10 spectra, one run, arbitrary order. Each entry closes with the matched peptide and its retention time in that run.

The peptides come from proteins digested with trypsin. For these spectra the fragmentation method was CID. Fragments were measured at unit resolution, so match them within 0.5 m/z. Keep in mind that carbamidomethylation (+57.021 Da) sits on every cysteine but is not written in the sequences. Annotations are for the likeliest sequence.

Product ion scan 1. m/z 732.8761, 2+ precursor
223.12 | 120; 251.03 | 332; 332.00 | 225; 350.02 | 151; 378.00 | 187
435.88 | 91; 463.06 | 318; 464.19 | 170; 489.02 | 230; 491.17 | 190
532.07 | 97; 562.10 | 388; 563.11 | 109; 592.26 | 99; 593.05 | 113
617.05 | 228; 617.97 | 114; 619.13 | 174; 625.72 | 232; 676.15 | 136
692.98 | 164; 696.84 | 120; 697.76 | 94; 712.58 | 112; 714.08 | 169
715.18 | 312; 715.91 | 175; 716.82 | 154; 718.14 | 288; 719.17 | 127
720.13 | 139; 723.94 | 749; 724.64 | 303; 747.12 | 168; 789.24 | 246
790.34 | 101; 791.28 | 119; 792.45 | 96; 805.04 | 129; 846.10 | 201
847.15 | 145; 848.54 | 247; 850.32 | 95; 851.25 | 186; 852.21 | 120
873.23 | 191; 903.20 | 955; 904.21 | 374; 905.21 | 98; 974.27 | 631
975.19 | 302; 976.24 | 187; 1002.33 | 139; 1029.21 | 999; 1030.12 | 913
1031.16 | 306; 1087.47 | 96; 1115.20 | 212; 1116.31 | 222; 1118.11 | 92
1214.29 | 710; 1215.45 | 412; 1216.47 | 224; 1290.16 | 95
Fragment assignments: 489.02 y4+; 617.05 y5+; 718.14 y6+; 789.24 y7+; 846.10 y8+; 903.20 y9+; 974.27 y10+; 1087.47 y11+; 625.72 y12++; 378.00 b3+; 491.17 b4+; 562.10 b5+; 619.13 b6+; 676.15 b7+; 747.12 b8+; 350.02 a3+; 463.06 a4+; 723.94 prec-H2O++; 724.64 prec-NH3++; 563.11 b5+ M+1; 617.97 y5+ M+1; 719.17 y6+ M+1; 790.34 y7+ M+1; 904.21 y9+ M+1; 975.19 y10+ M+1
Match: VDYIAGGATQNSIR (almost certain)
tR = 36.9 min

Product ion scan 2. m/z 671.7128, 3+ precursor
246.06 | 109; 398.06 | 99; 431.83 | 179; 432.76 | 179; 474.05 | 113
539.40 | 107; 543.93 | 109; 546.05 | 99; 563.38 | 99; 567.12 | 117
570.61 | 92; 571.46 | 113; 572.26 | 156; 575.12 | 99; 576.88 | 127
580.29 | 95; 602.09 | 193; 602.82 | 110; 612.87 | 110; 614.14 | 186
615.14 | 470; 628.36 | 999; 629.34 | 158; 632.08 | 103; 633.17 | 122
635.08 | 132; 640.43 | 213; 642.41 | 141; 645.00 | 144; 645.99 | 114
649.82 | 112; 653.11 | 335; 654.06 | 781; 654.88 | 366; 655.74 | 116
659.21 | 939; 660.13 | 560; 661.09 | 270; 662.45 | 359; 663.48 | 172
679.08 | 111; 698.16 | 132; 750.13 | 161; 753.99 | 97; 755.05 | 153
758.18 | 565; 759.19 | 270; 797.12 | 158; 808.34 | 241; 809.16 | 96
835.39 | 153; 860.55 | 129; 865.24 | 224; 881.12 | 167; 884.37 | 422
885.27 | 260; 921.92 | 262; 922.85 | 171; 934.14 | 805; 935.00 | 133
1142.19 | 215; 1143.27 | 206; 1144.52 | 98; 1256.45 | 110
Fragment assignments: 246.06 y2+; 474.05 y4+; 602.09 y5+; 659.21 y6+; 758.18 y7+; 567.12 y11++; 632.08 y12++; 808.34 y16++; 865.24 y17++; 921.92 y18++; 398.06 b4+; 679.08 b7+; 750.13 b8+; 881.12 b9+; 628.36 b13++; 884.37 b18++; 934.14 b19++; 759.19 y7+ M+1
Match: AVLNPIAAMFGGIVGQEVVK (almost certain)
tR = 93.5 min

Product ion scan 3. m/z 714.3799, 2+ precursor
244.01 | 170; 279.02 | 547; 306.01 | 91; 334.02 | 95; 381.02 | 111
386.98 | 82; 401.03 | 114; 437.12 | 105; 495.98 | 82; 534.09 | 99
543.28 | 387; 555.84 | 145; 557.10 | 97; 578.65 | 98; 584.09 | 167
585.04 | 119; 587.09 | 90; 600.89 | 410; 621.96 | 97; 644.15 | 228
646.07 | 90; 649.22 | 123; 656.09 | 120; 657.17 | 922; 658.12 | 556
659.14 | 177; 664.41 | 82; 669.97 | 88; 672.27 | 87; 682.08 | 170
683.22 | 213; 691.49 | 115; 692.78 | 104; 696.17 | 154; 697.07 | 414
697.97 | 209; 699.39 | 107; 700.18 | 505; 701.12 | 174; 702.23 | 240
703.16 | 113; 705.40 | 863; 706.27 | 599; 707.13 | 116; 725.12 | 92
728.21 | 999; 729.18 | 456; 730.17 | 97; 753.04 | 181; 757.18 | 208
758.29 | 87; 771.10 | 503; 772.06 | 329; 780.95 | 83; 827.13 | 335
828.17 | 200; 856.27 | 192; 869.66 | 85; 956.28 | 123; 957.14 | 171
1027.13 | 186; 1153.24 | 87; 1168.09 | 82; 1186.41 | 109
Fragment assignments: 657.17 y5+; 728.21 y6+; 827.13 y7+; 956.28 y8+; 1027.13 y9+; 401.03 b4+; 600.89 b6+; 700.18 b7+; 771.10 b8+; 1153.24 b11+; 682.08 b7-H2O+; 753.04 b8-H2O+; 705.40 prec-H2O++; 701.12 b7+ M+1; 729.18 y6+ M+1; 828.17 y7+ M+1
Match: LATDAEVAPWVQK (almost certain)
tR = 49.8 min

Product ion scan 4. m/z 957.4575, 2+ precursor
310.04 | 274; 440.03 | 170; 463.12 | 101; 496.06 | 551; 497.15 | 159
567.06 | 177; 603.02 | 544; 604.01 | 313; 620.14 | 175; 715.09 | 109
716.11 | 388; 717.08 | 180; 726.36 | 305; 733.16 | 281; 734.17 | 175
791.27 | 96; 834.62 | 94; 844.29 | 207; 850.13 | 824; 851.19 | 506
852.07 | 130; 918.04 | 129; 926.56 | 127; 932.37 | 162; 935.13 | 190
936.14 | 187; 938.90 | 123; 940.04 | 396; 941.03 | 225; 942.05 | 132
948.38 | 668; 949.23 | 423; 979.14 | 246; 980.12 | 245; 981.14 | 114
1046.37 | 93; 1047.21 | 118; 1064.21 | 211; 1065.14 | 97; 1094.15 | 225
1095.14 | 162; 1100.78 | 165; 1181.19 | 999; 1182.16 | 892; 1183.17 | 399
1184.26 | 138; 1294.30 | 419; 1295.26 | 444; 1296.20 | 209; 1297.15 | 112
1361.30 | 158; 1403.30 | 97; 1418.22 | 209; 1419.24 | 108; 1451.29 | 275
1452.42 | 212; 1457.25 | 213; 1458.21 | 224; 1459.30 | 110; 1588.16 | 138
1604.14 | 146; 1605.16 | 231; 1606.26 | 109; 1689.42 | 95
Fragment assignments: 310.04 y2+; 496.06 y3+; 567.06 y4+; 850.13 y6+; 979.14 y7+; 1094.15 y8+; 1181.19 y9+; 1294.30 y10+; 1457.25 y11+; 620.14 b5+; 733.16 b6+; 935.13 b8+; 1064.21 b9+; 1418.22 b12+; 440.03 b4-NH3+; 603.02 b5-NH3+; 715.09 b6-H2O+; 716.11 b6-NH3+; 918.04 b8-NH3+; 1047.21 b9-NH3+; 948.38 prec-H2O++; 497.15 y3+ M+1; 717.08 b6-NH3+ M+1; 734.17 b6+ M+1; 851.19 y6+ M+1; 1065.14 b9+ M+1; 1095.14 y8+ M+1; 1182.16 y9+ M+1; 1419.24 b12+ M+1; 1458.21 y11+ M+1
Match: QVTQYISDEPWAWYK (almost certain)
tR = 69.8 min

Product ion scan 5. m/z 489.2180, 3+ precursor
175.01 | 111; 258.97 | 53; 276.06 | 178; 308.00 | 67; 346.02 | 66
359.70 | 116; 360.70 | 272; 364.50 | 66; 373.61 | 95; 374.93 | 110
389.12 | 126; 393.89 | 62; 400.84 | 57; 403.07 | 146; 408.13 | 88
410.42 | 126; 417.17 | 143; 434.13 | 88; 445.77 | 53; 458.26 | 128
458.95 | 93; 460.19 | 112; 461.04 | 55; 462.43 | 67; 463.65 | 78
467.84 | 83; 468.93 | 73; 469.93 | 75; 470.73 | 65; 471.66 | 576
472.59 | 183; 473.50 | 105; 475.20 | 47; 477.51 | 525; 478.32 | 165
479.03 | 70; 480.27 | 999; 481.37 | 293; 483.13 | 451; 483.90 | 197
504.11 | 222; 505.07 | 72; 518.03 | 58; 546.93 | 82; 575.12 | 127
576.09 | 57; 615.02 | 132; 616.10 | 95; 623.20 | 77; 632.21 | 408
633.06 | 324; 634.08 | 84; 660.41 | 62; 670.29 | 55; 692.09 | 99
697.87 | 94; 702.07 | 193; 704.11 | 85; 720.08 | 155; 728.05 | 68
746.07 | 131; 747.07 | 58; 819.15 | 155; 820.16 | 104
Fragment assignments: 374.93 y3+; 504.11 y4+; 720.08 y6+; 360.70 y6++; 434.13 y7++; 477.51 y8++; 632.21 y11++; 697.87 y12++; 746.07 b7+; 373.61 b7++; 417.17 b8++; 615.02 y5-H2O+; 408.13 b8-H2O++; 483.13 prec-H2O+++; 505.07 y4+ M+1; 747.07 b7+ M+1
Match: AMTHASFSEENNK (almost certain)
tR = 21.3 min

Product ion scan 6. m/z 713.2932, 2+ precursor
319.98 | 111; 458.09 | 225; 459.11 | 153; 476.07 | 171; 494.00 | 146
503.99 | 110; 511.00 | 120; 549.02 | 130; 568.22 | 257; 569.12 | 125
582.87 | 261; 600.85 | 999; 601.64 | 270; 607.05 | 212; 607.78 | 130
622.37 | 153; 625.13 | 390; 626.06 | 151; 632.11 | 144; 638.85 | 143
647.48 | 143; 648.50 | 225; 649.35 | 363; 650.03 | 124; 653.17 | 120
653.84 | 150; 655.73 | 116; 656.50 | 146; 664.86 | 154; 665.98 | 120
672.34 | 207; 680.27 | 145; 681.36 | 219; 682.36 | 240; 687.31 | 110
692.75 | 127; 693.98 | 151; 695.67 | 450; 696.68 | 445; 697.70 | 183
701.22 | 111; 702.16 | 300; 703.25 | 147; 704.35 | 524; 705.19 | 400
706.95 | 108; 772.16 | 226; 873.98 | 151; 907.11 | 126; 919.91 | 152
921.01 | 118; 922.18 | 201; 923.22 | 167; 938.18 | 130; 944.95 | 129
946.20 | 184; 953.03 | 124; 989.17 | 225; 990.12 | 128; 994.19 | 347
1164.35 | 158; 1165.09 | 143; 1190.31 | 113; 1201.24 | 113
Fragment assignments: 511.00 y5+; 568.22 y6+; 625.13 y7+; 772.16 y8+; 989.17 y10+; 494.00 b4+; 476.07 b4-H2O+; 704.35 prec-H2O++; 569.12 y6+ M+1; 990.12 y10+ M+1
Match: (ac)-SCFGCFGGGAAHR (almost certain)
tR = 42.6 min

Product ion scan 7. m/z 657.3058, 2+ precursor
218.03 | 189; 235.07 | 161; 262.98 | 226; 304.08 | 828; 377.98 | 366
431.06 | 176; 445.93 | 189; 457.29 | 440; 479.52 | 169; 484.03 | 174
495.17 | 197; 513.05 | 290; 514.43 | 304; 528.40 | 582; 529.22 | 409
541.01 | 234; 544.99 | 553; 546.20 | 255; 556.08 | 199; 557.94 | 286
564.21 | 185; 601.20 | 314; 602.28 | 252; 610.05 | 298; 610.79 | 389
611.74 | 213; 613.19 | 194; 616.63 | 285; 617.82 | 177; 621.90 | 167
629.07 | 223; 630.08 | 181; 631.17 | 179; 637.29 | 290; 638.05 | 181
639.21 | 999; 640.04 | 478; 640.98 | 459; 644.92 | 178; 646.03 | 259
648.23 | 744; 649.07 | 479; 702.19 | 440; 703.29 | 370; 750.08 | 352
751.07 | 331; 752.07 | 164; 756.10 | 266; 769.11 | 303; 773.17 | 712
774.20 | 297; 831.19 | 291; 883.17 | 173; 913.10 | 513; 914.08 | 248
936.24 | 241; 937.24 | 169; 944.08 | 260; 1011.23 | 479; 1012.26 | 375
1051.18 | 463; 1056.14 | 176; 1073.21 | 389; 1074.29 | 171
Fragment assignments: 218.03 y2+; 431.06 y4+; 544.99 y5+; 773.17 y7+; 936.24 y8+; 1051.18 y9+; 262.98 b2+; 377.98 b3+; 541.01 b4+; 769.11 b6+; 883.17 b7+; 756.10 y7-NH3+; 235.07 a2+; 513.05 a4+; 648.23 prec-H2O++; 774.20 y7+ M+1; 937.24 y8+ M+1
Match: FDDYDLNNVAK (almost certain)
tR = 43.6 min

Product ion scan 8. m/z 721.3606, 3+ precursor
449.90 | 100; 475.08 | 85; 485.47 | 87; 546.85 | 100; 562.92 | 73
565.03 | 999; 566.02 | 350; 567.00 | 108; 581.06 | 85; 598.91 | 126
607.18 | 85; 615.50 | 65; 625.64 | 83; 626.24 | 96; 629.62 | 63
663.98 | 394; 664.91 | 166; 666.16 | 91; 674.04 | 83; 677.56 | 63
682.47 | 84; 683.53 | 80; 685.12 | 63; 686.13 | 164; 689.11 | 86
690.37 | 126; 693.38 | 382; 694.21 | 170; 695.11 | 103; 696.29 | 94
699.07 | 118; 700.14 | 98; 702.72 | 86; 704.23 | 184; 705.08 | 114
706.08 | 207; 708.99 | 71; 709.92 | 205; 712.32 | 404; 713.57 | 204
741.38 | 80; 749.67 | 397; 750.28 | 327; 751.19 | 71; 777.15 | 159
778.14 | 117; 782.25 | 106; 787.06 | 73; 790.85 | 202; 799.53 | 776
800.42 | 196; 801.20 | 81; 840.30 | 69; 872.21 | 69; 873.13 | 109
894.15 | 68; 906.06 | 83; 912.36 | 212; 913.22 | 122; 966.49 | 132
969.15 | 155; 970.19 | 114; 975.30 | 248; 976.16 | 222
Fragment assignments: 449.90 y3+; 565.03 y4+; 663.98 y5+; 777.15 y6+; 906.06 y7+; 625.64 y10++; 682.47 y11++; 782.25 y13++; 975.30 y17++; 712.32 b7+; 912.36 b9+; 693.38 b13++; 749.67 b14++; 799.53 b15++; 566.02 y4+ M+1; 664.91 y5+ M+1; 913.22 b9+ M+1
Match: IVTGDLISLSEQELVDCDR (almost certain)
tR = 75.8 min

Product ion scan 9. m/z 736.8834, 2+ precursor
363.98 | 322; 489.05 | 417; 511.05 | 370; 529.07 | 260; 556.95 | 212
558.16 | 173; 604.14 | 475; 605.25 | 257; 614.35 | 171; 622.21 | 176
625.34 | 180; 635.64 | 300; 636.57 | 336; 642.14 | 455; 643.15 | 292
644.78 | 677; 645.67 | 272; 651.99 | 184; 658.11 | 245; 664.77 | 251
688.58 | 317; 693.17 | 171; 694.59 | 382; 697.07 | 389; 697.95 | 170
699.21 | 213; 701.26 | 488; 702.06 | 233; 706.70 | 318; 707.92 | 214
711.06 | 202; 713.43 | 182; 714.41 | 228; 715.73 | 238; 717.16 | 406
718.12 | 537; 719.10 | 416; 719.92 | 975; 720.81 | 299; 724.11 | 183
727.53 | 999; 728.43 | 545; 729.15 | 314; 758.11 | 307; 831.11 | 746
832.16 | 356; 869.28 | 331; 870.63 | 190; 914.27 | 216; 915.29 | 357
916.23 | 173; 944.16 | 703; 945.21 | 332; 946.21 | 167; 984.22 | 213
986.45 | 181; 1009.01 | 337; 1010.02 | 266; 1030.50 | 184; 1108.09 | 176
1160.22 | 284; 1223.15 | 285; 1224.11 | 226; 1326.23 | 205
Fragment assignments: 489.05 y4+; 604.14 y5+; 717.16 y6+; 831.11 y7+; 944.16 y8+; 644.78 y11++; 701.26 y12++; 529.07 b5+; 642.14 b6+; 869.28 b8+; 984.22 b9+; 699.21 y6-H2O+; 511.05 b5-H2O+; 727.53 prec-H2O++; 832.16 y7+ M+1; 945.21 y8+ M+1
Match: AIQSEINLDDVQK (highly likely)
tR = 45.3 min

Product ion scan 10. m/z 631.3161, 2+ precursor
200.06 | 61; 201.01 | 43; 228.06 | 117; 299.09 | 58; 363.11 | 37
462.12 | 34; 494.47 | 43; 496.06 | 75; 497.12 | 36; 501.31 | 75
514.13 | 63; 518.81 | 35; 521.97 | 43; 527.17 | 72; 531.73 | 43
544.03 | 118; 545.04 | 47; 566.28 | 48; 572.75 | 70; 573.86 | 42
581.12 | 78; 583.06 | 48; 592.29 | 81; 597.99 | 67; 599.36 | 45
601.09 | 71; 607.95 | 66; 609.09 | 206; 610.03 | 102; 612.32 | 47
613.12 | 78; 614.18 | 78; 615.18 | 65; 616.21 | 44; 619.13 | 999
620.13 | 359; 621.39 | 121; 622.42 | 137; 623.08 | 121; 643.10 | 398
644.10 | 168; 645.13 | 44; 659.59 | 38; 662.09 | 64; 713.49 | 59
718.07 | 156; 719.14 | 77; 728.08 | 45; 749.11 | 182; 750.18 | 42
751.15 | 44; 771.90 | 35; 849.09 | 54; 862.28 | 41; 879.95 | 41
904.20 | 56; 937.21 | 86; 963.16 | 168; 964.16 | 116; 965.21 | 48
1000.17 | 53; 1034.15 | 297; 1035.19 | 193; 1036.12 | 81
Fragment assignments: 521.97 y4+; 619.13 y5+; 718.07 y6+; 849.09 y7+; 963.16 y8+; 1034.15 y9+; 228.06 b2+; 299.09 b3+; 544.03 b5+; 643.10 b6+; 1000.17 b9+; 601.09 y5-H2O+; 527.17 b5-NH3+; 200.06 a2+; 622.42 prec-H2O++; 623.08 prec-NH3++; 545.04 b5+ M+1; 620.13 y5+ M+1; 644.10 b6+ M+1; 719.14 y6+ M+1; 964.16 y8+ M+1; 1035.19 y9+ M+1
Match: NIANMVPPYDK (almost certain)
tR = 45.2 min